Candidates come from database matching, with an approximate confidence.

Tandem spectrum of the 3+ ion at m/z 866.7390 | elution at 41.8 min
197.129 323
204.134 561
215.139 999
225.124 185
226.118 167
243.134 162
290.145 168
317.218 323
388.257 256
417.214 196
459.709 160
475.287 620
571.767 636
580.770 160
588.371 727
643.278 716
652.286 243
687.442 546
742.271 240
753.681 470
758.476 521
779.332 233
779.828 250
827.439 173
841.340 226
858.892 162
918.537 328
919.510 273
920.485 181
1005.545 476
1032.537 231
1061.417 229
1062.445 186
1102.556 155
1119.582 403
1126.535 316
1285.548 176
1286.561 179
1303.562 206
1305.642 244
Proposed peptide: EIGYVH[Carbamidomethyl]SDMGFDANSC[Carbamidomethyl]AVLSAIGK
Posterior probability: 0.15
Competing matches: EIGYVHSDM[Carbamidomethyl]GFDANSC[Carbamidomethyl]AVLSAIGK (0.10); EIGYVHSD[Carbamidomethyl]MGFDANSC[Carbamidomethyl]AVLSAIGK (0.05)
Assigned peaks, taking the likeliest candidate:
204.134 y2
215.139 a2
225.124 b2-H2O
243.134 b2
317.218 y3
388.257 y4
475.287 y5
588.371 y6
687.442 y7
758.476 y8
1005.545 y10
1102.556 y11-NH3
1119.582 y11
1305.642 y13

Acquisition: Proteolysis was carried out with trypsin. Peptides were fragmented with HCD and the spectra were recorded on Q Exactive HF.